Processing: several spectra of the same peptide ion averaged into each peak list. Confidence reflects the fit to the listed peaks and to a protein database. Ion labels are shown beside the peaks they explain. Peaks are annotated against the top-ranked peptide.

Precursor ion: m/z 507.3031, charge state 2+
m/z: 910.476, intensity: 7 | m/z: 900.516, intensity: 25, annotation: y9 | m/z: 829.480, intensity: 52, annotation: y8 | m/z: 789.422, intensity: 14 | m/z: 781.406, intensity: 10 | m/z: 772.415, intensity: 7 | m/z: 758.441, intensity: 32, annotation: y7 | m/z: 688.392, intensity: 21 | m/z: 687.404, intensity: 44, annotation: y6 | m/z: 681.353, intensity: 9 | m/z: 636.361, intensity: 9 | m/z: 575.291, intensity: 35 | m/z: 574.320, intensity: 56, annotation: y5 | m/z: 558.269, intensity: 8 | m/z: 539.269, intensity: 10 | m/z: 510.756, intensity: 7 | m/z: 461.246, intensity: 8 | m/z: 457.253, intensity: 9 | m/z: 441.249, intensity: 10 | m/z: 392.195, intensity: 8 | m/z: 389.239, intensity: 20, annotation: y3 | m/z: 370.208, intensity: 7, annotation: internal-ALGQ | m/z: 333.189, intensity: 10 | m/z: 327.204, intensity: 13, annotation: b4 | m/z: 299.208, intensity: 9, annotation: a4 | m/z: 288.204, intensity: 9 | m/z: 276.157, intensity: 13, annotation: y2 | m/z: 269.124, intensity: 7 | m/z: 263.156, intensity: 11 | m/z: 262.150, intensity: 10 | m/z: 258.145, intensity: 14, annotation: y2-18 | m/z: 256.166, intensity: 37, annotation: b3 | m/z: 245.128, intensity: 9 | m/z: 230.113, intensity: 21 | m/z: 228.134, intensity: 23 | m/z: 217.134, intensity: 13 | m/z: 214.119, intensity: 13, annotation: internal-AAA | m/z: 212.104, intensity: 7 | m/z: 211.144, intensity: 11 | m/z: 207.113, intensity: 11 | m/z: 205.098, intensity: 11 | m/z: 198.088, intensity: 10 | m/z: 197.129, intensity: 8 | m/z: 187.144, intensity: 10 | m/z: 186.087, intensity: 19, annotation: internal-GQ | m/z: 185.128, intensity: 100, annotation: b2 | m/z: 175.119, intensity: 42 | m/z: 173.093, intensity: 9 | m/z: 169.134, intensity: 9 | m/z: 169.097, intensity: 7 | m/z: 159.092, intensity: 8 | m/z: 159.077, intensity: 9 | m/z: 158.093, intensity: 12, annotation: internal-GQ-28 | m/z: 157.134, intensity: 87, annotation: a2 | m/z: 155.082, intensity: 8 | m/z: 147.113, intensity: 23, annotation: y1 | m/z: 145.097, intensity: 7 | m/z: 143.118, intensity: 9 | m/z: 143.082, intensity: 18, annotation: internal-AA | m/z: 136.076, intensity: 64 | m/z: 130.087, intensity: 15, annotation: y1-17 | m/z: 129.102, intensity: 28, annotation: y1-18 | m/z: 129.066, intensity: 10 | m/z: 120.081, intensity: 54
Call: LAAALGQIEK 0.99
Chemical formula: C45H80N12O14; Theoretical neutral mass: 1012.5917 Da; Intensity explained: 52%; Bond coverage: 8 of 9; Organism: Escherichia coli; Order not shown by the fragments: G6-Q7

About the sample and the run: Organism of origin: Escherichia coli. Fragment ions were generated by HCD.